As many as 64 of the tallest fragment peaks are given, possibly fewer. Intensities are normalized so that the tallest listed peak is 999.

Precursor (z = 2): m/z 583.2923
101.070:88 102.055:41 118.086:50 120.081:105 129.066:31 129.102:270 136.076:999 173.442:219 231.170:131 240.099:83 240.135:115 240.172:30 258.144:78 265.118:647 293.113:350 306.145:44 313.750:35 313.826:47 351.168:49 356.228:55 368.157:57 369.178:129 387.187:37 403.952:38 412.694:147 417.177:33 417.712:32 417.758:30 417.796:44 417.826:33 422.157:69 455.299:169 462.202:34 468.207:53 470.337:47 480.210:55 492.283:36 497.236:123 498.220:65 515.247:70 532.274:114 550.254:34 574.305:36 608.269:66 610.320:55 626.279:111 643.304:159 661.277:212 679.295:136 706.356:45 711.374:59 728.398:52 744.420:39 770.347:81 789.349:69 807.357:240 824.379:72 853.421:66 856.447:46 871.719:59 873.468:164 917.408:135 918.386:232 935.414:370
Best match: YEEKEQQLV (very high, 99%)
Precursor error: +3.2 ppm | Intensity explained: 61% | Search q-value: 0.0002 | Order not shown by the fragments: Y1-E2
Fragment assignments:
* 118.086 = y1
* 231.170 = y2
* 744.420 = y6
* 873.468 = y7
* 293.113 = b2
* 422.157 = b3
* 550.254 = b4
* 679.295 = b5
* 807.357 = b6
* 935.414 = b7
* 468.207 = b7^2+
* 856.447 = y7-NH3
* 661.277 = b5-H2O
* 789.349 = b6-H2O
* 917.408 = b7-H2O
* 918.386 = b7-NH3
* 265.118 = a2
* 240.135 = EK-H2O internal
* 258.144 = EK internal
* 369.178 = EEK-H2O internal
* 387.187 = EEK internal
* 515.247 = EKEQ internal
* 101.070 = immonium Q
* 102.055 = immonium E
* 136.076 = immonium Y

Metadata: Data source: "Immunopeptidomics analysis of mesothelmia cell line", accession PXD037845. The specimen is from Homo sapiens. Peptides analyzed as is, no protease digest. For these measurements the instrument was Orbitrap Fusion.